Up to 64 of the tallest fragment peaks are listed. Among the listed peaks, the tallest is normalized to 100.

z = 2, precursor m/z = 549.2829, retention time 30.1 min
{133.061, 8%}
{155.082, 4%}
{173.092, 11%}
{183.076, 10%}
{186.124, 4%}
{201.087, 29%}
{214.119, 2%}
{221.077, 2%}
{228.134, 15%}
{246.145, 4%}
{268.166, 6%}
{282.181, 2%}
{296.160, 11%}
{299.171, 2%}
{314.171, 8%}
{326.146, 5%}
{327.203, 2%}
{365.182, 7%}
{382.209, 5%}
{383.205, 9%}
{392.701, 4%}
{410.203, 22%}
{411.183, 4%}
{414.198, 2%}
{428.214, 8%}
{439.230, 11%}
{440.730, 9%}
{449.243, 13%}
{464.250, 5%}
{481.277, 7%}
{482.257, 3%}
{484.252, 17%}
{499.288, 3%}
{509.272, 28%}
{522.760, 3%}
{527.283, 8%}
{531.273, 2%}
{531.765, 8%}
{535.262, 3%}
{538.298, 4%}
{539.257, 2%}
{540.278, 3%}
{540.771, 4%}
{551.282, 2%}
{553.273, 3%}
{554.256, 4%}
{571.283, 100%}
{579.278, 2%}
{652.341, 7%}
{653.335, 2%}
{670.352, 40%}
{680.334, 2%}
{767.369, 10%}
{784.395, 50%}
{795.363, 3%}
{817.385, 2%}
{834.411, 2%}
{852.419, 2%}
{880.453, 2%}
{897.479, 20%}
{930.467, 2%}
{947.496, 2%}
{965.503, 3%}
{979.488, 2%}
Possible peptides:
1. EALNVSTHLN | 0.99
Modified residues: none | Chemical formula: C46H76N14O17 | Calculated mass: 1096.5513 Da | Explained intensity: 86%
Peak assignments:
mz,ion
133.06,y1
173.09,a2
183.08,b2-H2O
186.12,int NV-CO
201.09,b2
214.12,int NV
228.13,y2-H2O
246.15,y2
296.16,b3-H2O
299.17,int ALN
314.17,b3
326.15,int STH
327.20,int LNV
383.21,y3
392.70,y7++
410.20,b4-H2O
411.18,b4-NH3
428.21,b4
439.23,int STHL
440.73,y8-NH3++
449.24,y8++
484.25,y4
499.29,a5
509.27,b5-H2O
527.28,b5
540.28,parent-H2O++
540.77,parent-NH3++
553.27,y5-H2O
554.26,y5-NH3
571.28,y5
652.34,y6-H2O
670.35,y6
767.37,y7-NH3
784.40,y7
834.41,b8-H2O
852.42,b8
880.45,y8-NH3
897.48,y8
947.50,b9-H2O
965.50,b9

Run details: Sample conditions: run type: standard. Frag. method: HCD. Origin: chemical peptide synthesis.